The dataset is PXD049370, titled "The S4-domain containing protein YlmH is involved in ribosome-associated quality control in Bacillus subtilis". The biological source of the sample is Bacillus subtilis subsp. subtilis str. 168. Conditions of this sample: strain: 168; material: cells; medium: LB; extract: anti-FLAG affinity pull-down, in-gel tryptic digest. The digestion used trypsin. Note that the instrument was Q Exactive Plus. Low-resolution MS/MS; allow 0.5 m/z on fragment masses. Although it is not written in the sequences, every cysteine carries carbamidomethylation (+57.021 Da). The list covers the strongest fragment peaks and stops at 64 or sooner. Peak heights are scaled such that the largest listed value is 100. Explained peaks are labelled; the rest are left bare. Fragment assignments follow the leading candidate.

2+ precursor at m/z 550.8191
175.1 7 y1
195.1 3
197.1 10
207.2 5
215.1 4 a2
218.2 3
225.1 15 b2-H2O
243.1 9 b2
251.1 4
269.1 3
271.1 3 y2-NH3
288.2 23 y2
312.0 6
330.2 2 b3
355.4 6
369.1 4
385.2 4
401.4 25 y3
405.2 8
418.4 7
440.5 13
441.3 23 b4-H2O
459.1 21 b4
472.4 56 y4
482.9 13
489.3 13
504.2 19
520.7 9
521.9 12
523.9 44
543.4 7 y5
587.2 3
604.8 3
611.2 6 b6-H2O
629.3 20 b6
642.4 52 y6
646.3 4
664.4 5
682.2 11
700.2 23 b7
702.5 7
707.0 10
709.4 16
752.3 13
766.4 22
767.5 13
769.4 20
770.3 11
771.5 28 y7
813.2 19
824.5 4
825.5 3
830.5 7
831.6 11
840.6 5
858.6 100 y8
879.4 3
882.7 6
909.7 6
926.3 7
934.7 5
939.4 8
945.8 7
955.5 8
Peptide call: [Acetyl]-LSSEVAAILR 0.85 / anything else 0.15
Modifications: acetylation on the N-terminus
Formula: C48H85N13O16
Monoisotopic mass: 1099.6237 Da
Matched intensity: 50%
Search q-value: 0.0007
Source protein: Large ribosomal subunit protein uL13 (rplM, P70974)
Protein positions: 29-38
Species: Bacillus subtilis